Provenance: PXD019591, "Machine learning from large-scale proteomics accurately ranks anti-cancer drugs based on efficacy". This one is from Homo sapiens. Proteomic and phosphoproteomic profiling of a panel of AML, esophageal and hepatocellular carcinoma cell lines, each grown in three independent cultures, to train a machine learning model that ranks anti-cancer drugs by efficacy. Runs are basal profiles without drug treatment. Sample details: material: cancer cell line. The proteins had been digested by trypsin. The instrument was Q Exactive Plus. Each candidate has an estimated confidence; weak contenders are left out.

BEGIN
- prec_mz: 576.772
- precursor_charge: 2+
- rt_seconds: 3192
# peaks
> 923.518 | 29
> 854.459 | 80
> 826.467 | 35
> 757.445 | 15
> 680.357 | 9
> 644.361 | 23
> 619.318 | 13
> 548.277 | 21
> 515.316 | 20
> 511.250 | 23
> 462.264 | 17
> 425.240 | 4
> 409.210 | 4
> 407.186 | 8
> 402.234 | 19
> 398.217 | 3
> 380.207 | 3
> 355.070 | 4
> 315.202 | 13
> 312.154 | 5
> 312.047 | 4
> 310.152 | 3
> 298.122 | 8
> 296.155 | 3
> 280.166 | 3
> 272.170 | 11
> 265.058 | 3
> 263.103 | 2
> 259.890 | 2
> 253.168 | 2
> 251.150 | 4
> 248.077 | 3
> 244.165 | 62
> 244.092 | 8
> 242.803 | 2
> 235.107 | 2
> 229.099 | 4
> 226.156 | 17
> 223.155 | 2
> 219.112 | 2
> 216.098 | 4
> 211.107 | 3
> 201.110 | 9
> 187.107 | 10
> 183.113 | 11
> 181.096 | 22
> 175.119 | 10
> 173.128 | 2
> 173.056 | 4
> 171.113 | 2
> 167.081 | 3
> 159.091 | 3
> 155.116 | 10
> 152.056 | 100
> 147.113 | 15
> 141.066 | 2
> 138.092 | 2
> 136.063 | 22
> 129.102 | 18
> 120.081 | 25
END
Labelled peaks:
147.113  y1 +K
244.165  y2 +P
315.202  y3 +A
402.234  y4 +S
515.316  y5 +I
644.361  y6 +E
757.445  y7 +L
511.250  y9++ +PS[Phospho]
229.099  b2 +MP
129.102  y1-H2O
226.156  y2-H2O
826.467  y8-H3PO4
923.518  y9-H3PO4
462.264  y9-H3PO4++
298.122  b3-H3PO4
Likeliest peptide: MPS[Phospho]LEISAPK [0.99]
Monoisotopic mass: 1151.5298 Da; Bonds covered: 9 of 9; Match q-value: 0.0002; Observed mass: 1151.529 Da